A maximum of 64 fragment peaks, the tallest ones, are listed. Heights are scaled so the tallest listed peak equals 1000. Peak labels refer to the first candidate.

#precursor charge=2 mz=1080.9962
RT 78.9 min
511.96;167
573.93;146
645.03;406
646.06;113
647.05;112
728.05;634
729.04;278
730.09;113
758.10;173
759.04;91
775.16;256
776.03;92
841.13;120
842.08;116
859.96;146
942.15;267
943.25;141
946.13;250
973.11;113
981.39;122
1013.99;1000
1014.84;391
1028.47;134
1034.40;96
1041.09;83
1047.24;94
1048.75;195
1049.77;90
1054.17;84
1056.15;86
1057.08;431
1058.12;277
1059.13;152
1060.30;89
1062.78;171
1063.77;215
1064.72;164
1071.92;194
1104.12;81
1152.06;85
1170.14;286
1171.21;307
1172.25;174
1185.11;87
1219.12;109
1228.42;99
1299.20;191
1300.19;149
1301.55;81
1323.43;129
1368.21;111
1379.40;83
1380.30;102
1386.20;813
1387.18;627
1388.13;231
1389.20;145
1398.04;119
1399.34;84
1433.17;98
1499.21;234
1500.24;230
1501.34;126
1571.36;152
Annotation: 511.96 y4 | 728.05 y6 | 841.13 y7 | 942.15 y8 | 1057.08 y9 | 1170.14 y10 | 1299.20 y11 | 1386.20 y12 | 981.39 y17²⁺ | 775.16 b7 | 1104.12 b10 | 1219.12 b11 | 573.93 b5-NH3 | 645.03 b6-NH3 | 758.10 b7-NH3 | 973.11 b9-H2O | 1071.92 parent-H2O²⁺ | 646.06 b6-NH3+i | 729.04 y6+i | 759.04 b7-NH3+i | 776.03 b7+i | 943.25 y8+i | 1058.12 y9+i | 1300.19 y11+i | 1387.18 y12+i
Assignment: QAFDEAISELDTLSEDSYK, secure
PTMs: none; Chemical formula: C93H141N21O38; Calculated mass: 2159.9746 Da; Mass error: +1.5 ppm; Explained intensity: 49%; Bonds covered: 9 of 18

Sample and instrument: Proteins were subjected to digestion with trypsin. The peptide ions were fragmented by CID. Expect fragment mass errors of up to 0.5 m/z.